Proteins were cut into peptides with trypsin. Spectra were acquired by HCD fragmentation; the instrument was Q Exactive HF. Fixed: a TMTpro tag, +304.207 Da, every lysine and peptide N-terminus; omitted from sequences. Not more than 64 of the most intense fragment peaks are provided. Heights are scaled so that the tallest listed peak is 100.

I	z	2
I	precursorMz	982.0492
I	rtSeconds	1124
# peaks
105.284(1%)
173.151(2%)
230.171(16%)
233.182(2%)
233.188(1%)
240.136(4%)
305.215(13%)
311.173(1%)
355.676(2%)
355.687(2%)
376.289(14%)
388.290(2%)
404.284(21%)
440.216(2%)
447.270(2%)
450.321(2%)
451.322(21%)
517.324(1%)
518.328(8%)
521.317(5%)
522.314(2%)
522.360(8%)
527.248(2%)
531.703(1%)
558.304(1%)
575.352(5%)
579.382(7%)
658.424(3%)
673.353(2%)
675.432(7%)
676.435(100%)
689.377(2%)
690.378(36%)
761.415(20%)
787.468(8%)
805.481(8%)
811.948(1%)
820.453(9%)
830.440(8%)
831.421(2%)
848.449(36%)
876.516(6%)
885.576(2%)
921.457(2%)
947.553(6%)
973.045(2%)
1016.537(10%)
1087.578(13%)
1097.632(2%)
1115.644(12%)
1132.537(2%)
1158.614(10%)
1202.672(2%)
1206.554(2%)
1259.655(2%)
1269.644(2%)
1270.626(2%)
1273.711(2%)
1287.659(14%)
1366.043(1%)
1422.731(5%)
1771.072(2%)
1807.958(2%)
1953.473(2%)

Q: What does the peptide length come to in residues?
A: The peptide is 15 residues long.

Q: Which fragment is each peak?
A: 451.32 is y1, 522.36 is y2, 579.38 is y3, 676.44 is y4, 805.48 is y5, 876.52 is y6, 947.55 is y7, 1115.64 is y9, 1202.67 is y10, 1273.71 is y11, 404.28 is b1, 518.33 is b2, 575.35 is b3, 690.38 is b4, 761.42 is b5, 848.45 is b6, 1016.54 is b8, 1087.58 is b9, 1158.61 is b10, 1287.66 is b11, 658.42 is y4-H2O, 787.47 is y5-H2O, 1097.63 is y9-H2O, 673.35 is b4-NH3, 830.44 is b6-H2O, 831.42 is b6-NH3, 1269.64 is b11-H2O, 1270.63 is b11-NH3, 376.29 is a1, 820.45 is a6, 1259.66 is a11, 973.05 is prec-H2O^2+, 240.14 is int PAA, 311.17 is int PAAA, 440.22 is int PAAAE, 305.22 is whole tag

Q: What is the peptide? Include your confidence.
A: VNGDASPAAAEPGAK
How sure: 99%
Competing matches: none found